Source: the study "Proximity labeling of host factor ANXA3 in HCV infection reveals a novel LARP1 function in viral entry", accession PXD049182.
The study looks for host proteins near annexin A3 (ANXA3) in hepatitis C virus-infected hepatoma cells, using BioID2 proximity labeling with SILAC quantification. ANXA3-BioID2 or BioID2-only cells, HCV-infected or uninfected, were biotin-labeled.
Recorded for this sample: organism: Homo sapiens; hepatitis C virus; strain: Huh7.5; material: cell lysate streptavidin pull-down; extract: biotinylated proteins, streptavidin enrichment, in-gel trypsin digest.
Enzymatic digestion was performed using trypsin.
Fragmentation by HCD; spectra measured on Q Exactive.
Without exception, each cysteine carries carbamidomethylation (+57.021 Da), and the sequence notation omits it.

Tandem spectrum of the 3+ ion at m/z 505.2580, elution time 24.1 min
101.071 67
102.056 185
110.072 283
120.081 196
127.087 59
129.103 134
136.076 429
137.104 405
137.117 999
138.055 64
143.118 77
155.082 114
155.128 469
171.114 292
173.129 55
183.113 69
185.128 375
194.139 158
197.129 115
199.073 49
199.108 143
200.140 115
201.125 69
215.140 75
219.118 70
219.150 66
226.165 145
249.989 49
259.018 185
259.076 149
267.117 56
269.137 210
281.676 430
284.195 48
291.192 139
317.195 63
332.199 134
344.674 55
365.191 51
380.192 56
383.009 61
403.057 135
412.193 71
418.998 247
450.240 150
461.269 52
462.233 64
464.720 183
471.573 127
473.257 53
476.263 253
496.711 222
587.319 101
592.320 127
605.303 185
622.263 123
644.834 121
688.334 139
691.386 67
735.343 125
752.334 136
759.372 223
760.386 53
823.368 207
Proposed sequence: TPGK[Label:13C(6)15N(2)]EAVAM[Oxidation]ESYAK[Label:13C(6)15N(2)] (confidence 99%)
Modified residues: a heavy SILAC label on K4, oxidation on M9 and a heavy SILAC label on K14
Molecular formula: C52[13C]12H104N12[15N]4O23S
Monoisotopic mass: 1512.7465 Da
Precursor error: +3.7 ppm
Bond coverage: 9 of 13
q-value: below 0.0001
Residues whose order the peaks leave open: G3-A6, S11-Y12
Matched peaks: imm E at 102.06; imm Y at 136.08; y1-H2O at 137.12; y1 at 155.13; a2 at 171.11; b2 at 199.11; y2 at 226.17; internal-PGK[Label:13C(6)15N(2)] at 291.19; y7-CH4SO^2 at 380.19; y7^2 at 412.19; y13^3 at 471.57; y4 at 476.26; b6 at 592.32; y5 at 605.30; b7 at 691.39; y6 at 752.33; y7-CH4SO at 759.37; y7 at 823.37